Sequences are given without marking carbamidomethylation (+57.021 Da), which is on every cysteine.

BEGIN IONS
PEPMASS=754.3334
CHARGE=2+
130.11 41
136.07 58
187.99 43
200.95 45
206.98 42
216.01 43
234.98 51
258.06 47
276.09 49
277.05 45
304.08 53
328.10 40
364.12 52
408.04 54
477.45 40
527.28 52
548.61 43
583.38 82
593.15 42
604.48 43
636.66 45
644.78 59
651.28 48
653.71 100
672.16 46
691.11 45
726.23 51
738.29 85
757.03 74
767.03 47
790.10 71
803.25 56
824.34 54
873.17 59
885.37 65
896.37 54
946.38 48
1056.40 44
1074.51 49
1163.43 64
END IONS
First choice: NTEDYFSFEVEK
Certainty: almost certain
Modifications: none
Elemental formula: C68H94N14O25
Calculated mass: 1506.6515 Da
Precursor mass error: +0.5 ppm
Cleavages seen: 6 of 11
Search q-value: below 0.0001
Protein match: Na-Ca exchanger/integrin-beta4 (Tery_0657, Q118H8)
Organism: Trichodesmium erythraeum
Residues the ladder does not order: N1-T2, D4-Y5, F8-V10, E11-K12
Peaks accounted for: 738.29 = y6, 885.37 = y7, 1163.43 = y9, 136.07 = imm. Y, 276.09 = y2, 651.28 = y5, 216.01 = b2, 187.99 = a2, 328.10 = b3-NH3

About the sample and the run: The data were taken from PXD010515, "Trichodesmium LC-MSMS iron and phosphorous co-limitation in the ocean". Species sampled: Trichodesmium erythraeum IMS101. The sample: strain: IMS101. Protease: trypsin. The data come from Orbitrap Fusion. Fragment masses are of low resolution, good to about 0.5 m/z.